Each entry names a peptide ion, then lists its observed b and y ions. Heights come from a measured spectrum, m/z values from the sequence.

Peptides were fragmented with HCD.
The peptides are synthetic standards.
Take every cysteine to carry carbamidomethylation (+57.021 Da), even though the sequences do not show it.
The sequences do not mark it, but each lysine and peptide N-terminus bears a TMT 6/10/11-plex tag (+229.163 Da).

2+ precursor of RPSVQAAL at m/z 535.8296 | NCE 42
132.102	18	y1
203.139	14	y2
335.216	8	b4++
386.271	10	b1
399.245	100	b5++
434.764	38	b6++
470.282	17	b7++
570.356	2	b3
669.424	9	b4
685.388	2	y7
797.483	16	b5
868.520	7	b6
939.557	2	b7

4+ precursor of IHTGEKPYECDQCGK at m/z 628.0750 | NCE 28
297.168	17	y3++
319.695	3	b4++
343.254	3	b1
361.197	5	y4++
375.566	9	b6+++
376.276	13	y1
384.216	7	b5++
407.917	3	b7+++
433.297	100	y2
462.271	8	b8+++
480.313	8	b2
498.726	6	y6++
505.285	21	b9+++
558.629	12	b10+++
562.845	81	b6++
593.328	80	y3
596.971	50	b11+++
639.657	43	b12+++
692.903	8	b8++
693.001	9	b13+++
693.305	14	y9++
721.386	9	y4
757.424	28	b9++
767.425	5	b5
836.413	5	y5
837.440	13	b10++
894.953	35	b11++
958.982	21	b12++

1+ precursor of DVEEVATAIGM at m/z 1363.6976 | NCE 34
345.197	27	b1
444.266	18	b2
573.308	38	b3
702.351	100	b4
801.419	67	b5
872.456	52	b6
973.504	35	b7
1044.541	21	b8
1157.625	9	b9
1214.647	2	b10

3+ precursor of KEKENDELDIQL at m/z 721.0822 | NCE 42
132.102	41	y1
260.160	14	y2
294.218	14	b1++
358.739	12	b2++
537.368	9	b3++
587.428	23	b1
601.889	14	b4++
658.911	15	b5++
716.424	100	b6++
780.945	46	b7++
837.487	9	b8++
845.425	5	y7
895.001	71	b9++

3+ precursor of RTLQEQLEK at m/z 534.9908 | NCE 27
193.639	3	b1++
244.163	18	b2++
300.705	7	b3++
309.705	7	y3++
364.734	25	b4++
373.734	6	y4++
376.276	47	y1
429.256	100	b5++
493.285	84	b6++
502.285	4	y6++
505.318	89	y2
549.827	64	b7++
600.403	4	b3
614.348	23	b8++
618.402	39	y3
728.462	7	b4
746.461	26	y4
857.504	5	b5
875.504	7	y5

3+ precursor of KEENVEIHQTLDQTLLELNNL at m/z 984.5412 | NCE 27
246.145	29	y2
360.188	29	y3
423.260	6	b3++
473.272	20	y4
480.282	3	b4++
529.816	9	b5++
587.428	3	b1
594.337	26	b6++
602.314	14	y5
650.879	31	b7++
715.398	14	y6
719.409	29	b8++
783.438	40	b9++
828.483	6	y7
833.962	26	b10++
845.513	3	b3
890.504	34	b11++
947.499	6	y16++
948.017	83	b12++
1012.047	43	b13++
1054.055	26	y18++
1058.625	3	b5
1062.571	49	b14++
1119.113	80	b15++
1175.655	97	b16++
1187.667	6	b6
1240.176	100	b17++
1296.718	40	b18++
1300.751	11	b7
1353.739	17	b19++
1437.810	3	b8

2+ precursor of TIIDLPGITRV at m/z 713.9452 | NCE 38
274.187	4	y2
331.218	64	b1
375.235	5	y3
444.302	39	b2
488.319	1	y4
545.341	2	y5
557.386	15	b3
642.393	24	y6
655.406	12	b10++
672.413	100	b4
755.477	75	y7
785.497	24	b5
870.504	8	y8
939.571	11	b7
983.588	8	y9
1052.655	3	b8
1096.672	8	y10
1153.703	2	b9

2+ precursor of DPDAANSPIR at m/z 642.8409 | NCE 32
175.119	23	y1
345.197	97	b1
385.256	5	y3
470.746	2	y9++
472.288	4	y4
557.277	51	b3
586.331	2	y5
628.314	11	b4
657.368	4	y6
699.351	10	b5
728.405	58	y7
813.394	12	b6
843.432	3	y8
900.426	19	b7
940.485	100	y9
997.479	1	b8
1110.563	10	b9